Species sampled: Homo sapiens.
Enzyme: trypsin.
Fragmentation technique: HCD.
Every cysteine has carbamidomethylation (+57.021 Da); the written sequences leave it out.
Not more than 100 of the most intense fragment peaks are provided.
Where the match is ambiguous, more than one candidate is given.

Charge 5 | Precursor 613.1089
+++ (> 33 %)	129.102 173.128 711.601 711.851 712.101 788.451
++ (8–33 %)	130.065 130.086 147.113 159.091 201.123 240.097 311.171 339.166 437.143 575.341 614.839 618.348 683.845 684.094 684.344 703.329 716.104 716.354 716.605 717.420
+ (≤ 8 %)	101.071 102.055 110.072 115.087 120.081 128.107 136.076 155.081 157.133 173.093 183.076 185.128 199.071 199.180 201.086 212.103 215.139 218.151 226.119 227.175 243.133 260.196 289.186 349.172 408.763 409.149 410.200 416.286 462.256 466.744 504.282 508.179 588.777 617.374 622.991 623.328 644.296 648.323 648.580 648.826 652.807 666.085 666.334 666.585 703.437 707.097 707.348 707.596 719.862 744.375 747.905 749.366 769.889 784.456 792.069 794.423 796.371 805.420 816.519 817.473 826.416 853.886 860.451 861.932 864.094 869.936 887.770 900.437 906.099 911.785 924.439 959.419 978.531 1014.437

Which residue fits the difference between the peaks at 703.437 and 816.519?
The two peaks differ by 113.082; this matches leucine or isoleucine (L/I), residue mass 113.084.

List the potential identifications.
SLEAASEKYSEKEDKYEEEIKLLSDK
Certainty: firm
Other candidates: none in contention

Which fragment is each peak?
- 102.055: imm. E
- 129.102: y(1)-H2O
- 130.086: y(1)-NH3
- 136.076: imm. Y
- 147.113: y(1)
- 173.128: a(2)
- 201.123: b(2)
- 349.172: y(3)
- 408.763: y(7)²⁺
- 462.256: y(4)
- 575.341: y(5)
- 622.991: y(15)³⁺
- 623.328: y(15)³⁺ 13C
- 703.437: y(6)
- 747.905: y(12)²⁺
- 749.366: y(18)³⁺
- 792.069: y(19)³⁺
- 805.420: y(13)²⁺
- 816.519: y(7)
- 864.094: y(21)³⁺
- 869.936: y(14)²⁺
- 887.770: y(22)³⁺

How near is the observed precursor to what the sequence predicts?
The error is +1.8 ppm, given a calculated m/z of 613.1078.

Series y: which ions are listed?
y1, y3, y4, y5, y6, y7, y12, y13, y14, y15, y18, y19, y21 and y22.